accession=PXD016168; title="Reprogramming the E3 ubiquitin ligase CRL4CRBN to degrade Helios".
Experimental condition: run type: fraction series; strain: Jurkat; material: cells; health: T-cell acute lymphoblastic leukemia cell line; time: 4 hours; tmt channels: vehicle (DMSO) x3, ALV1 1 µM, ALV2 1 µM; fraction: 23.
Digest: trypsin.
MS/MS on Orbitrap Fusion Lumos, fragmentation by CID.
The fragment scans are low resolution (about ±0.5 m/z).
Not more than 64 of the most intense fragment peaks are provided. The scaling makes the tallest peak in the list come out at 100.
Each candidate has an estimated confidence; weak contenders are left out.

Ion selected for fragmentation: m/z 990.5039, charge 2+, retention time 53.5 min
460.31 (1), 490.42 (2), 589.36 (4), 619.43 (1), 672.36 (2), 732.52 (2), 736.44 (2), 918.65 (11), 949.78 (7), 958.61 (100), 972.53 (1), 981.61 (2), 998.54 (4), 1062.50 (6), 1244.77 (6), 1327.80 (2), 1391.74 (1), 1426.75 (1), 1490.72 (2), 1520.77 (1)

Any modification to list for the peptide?
Yes, record a TMT 6/10/11-plex tag on the N-terminus, oxidation on M4 and a TMT 6/10/11-plex tag on K13.

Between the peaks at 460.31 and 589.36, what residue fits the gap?
Peak-to-peak difference 129.05; matches glutamate (E), residue mass 129.04.

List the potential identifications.
1. [+229.1629]-TEEM[+15.9949]PNDSVLENK[+229.1629], probability 0.99

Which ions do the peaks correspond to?
y2 (490.42) | y3 (619.43) | y4 (732.52) | y6 (918.65) | y9 (1244.77) | b2 (460.31) | b3 (589.36) | b4 (736.44) | b7 (1062.50) | b11 (1490.72)

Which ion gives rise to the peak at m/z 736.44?
m/z: 736.44 | Ion: b4 | Description: the first 4 residues (TEEM), charge 1+

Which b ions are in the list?
b2, b3, b4, b7 and b11.